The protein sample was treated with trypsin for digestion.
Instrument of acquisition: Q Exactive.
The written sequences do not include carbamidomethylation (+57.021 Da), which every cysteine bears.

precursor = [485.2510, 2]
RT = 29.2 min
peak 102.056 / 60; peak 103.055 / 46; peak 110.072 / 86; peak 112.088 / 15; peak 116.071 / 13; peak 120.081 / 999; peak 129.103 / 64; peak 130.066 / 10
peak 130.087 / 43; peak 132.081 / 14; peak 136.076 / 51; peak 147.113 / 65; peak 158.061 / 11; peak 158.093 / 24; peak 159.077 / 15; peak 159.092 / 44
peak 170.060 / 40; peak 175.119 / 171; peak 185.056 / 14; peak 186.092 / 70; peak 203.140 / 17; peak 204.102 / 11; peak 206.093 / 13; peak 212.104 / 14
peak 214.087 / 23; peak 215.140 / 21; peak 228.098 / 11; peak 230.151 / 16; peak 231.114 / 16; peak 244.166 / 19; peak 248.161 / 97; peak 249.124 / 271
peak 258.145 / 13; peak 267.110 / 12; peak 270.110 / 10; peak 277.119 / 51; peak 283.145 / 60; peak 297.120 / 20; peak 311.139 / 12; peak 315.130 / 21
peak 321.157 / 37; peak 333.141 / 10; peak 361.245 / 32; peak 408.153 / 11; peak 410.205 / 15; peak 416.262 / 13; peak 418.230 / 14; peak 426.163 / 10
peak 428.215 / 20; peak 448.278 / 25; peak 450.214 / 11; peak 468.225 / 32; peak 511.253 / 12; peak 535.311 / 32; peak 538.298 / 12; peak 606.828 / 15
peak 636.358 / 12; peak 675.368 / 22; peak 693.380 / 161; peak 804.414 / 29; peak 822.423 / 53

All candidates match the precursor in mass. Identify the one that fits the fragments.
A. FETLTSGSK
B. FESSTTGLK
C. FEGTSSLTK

Answer: C
Series b and y, matched ions: 4 for A, 4 for B and 9 for C.

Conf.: 0.99
Marked peaks: y1 (147.113), y2 (248.161), y3 (361.245), y4 (448.278), y5 (535.311), y6 (636.358), y7 (693.380), y8 (822.423), b2 (277.119), y1-18 (129.103), y1-17 (130.087), y2-18 (230.151), y7-18 (675.368), y8-18 (804.414), a2 (249.124), GT internal (159.077), LT internal (215.140), GTSS internal (333.141), E immonium (102.056), F immonium (120.081)